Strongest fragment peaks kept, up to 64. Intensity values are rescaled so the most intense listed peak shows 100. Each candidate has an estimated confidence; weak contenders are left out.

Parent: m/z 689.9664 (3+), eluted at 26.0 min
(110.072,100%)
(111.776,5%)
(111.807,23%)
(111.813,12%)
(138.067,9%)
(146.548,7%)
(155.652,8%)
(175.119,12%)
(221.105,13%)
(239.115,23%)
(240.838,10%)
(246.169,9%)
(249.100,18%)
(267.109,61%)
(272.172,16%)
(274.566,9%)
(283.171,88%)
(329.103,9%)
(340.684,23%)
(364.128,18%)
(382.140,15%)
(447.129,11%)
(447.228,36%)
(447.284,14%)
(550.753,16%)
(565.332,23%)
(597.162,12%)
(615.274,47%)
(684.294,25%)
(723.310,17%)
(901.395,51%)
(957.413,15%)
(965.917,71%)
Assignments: 110.072 immonium H | 283.171 y4++ | 965.917 y16++ | 267.109 b2 | 901.395 y15++ | 615.274 y10++ | 684.294 parent-NH3+++ | 239.115 a2 | 340.684 y5++ | 565.332 y4 | 249.100 b2-H2O | 364.128 b3-H2O | 723.310 y12++ | 272.172 y2 | 550.753 y9++ | 957.413 y16-NH3++ | 382.140 b3 | 175.119 y1
Best hit: HEDLQTDESSMDDRHPR, confident
Intensity explained: 77%
From protein: Ran-binding protein 10 (RANBP10, Q6VN20)
Organism: Homo sapiens
Precursor neutral mass: 2066.877 Da

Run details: The biological material was derived from Homo sapiens. The proteins were cleaved with trypsin. The spectra were recorded with HCD fragmentation.